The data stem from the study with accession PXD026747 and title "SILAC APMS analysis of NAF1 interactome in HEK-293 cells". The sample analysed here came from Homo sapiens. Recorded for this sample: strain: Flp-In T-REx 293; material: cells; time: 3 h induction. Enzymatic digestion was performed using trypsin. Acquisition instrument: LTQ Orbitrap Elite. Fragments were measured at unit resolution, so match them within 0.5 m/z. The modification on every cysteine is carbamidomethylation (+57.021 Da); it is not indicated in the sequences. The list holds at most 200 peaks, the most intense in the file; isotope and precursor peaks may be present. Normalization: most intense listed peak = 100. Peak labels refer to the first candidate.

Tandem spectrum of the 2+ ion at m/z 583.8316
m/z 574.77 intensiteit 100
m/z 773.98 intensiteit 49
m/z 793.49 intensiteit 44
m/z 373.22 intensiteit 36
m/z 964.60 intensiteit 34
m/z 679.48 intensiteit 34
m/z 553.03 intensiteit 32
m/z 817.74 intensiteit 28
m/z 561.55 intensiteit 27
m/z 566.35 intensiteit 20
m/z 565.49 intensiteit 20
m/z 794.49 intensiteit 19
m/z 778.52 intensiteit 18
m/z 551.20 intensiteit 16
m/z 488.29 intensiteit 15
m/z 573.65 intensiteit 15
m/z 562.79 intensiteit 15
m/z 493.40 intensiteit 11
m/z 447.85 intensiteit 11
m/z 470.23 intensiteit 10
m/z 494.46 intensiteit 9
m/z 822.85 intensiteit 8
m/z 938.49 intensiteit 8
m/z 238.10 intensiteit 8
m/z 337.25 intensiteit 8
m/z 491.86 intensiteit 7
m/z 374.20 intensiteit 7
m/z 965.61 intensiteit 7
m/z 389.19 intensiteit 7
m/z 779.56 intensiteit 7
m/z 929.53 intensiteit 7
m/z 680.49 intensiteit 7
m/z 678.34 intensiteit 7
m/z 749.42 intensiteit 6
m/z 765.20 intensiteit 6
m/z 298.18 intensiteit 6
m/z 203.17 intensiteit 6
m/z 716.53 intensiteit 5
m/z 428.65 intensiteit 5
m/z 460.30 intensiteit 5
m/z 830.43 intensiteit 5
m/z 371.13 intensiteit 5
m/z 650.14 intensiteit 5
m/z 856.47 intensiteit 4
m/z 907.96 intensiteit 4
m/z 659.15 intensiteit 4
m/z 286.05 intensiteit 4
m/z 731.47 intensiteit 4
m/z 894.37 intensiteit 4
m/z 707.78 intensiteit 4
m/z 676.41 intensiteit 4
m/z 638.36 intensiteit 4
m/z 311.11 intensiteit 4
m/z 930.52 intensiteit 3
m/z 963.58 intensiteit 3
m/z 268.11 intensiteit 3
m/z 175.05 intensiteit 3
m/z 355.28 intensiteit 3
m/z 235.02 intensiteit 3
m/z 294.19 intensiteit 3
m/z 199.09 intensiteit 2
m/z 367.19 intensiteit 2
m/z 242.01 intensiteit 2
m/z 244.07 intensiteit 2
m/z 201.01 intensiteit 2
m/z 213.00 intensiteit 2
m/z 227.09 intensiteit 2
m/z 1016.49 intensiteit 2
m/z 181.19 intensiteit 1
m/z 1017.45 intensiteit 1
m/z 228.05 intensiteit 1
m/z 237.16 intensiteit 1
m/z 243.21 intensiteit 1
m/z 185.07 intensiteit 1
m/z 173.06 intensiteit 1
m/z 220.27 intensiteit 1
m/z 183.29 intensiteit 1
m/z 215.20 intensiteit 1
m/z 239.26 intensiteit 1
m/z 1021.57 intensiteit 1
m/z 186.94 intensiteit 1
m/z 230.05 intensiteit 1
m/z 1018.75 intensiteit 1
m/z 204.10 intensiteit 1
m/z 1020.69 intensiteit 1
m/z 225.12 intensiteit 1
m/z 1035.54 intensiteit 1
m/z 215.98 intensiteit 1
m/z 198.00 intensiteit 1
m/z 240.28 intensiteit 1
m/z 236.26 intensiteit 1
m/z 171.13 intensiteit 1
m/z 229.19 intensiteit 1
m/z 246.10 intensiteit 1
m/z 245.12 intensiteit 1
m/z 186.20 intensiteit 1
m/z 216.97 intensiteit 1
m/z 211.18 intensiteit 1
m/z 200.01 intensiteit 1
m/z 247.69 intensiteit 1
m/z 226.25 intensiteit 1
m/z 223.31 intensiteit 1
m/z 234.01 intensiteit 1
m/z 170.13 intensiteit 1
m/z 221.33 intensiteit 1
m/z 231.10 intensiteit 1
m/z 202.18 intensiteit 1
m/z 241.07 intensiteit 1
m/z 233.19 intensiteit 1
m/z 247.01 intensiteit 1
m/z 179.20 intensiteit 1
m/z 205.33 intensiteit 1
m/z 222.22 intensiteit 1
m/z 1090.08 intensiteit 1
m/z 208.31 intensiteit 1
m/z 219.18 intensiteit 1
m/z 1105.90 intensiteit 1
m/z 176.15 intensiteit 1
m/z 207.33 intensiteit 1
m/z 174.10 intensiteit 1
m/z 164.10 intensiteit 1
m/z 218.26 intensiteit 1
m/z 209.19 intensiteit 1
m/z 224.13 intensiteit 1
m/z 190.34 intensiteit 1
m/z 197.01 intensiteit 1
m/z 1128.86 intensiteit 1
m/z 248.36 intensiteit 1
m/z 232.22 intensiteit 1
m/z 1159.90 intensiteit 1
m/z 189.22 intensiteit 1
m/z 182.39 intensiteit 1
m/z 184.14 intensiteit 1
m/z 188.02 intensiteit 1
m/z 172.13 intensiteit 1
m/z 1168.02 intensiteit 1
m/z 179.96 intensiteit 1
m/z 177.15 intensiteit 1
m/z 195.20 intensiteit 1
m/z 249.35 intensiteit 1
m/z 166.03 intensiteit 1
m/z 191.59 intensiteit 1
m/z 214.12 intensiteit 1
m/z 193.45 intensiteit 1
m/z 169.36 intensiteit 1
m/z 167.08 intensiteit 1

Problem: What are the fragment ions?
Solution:
parent-H2O++	574.77
y10	964.60
y7	679.48
y8	778.52
b5	488.29
y5	493.40
b5-H2O	470.23
y2	238.10
y3	337.25
y10 isotope	965.61
b4	389.19
y8 isotope	779.56
b10	929.53
y7 isotope	680.49
b2	203.17
a5	460.30
b9	830.43
b4-H2O	371.13
b8	731.47
b10 isotope	930.52
a2	175.05

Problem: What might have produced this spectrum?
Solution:
- TTGEVVSGVVSK[Label:2H(4)] (99%)